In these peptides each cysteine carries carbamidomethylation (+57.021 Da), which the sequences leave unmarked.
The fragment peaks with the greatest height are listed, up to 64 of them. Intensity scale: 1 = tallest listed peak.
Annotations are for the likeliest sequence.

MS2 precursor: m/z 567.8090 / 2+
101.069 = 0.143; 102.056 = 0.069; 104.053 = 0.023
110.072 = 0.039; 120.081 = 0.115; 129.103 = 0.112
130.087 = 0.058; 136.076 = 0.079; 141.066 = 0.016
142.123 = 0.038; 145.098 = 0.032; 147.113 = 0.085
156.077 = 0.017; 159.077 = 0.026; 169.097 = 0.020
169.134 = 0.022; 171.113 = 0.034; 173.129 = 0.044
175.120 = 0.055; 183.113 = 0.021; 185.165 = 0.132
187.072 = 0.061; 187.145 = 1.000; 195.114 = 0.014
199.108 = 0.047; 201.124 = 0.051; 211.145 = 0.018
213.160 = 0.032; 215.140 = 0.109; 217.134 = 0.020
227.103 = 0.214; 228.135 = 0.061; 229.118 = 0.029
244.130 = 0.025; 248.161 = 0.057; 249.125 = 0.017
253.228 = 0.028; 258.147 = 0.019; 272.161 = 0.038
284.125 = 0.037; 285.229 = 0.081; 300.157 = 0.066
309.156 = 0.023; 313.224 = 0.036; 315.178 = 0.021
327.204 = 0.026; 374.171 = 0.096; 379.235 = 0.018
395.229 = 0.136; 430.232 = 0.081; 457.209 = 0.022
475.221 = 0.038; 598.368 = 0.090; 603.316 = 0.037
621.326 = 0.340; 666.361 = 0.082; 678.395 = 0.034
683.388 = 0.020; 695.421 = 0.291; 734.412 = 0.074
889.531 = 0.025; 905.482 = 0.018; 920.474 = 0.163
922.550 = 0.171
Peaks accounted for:
m/z 147.11: y1 +K
m/z 248.16: y2 +T
m/z 395.23: y3 +F
m/z 621.33: y5 +PE
m/z 734.41: y6 +L
m/z 920.47: y8 +GE
m/z 215.14: b2 +TL
m/z 272.16: b3 +G
m/z 129.10: y1-18
m/z 130.09: y1-17
m/z 603.32: y5-18
m/z 187.15: a2
m/z 159.08: internal GE-28
m/z 171.11: internal LG
m/z 187.07: internal GE
m/z 199.11: internal PE-28
m/z 211.15: internal LP
m/z 227.10: internal PE
m/z 249.13: internal FT
m/z 300.16: internal LGE
m/z 374.17: internal PEF
m/z 475.22: internal PEFT
m/z 102.06: imm E
m/z 120.08: imm F
Match: TLGELPEFTK (prob. 99%)
Molecular formula: C52H83N11O17
Calculated mass: 1133.5968 Da
Cleavages seen: 7 of 9
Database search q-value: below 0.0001
Measured neutral mass: 1133.603 Da

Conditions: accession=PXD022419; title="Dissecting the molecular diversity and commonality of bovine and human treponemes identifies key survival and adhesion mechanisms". Recorded for this sample: material: cell pellet. The digesting enzyme was trypsin. Recorded on Q Exactive.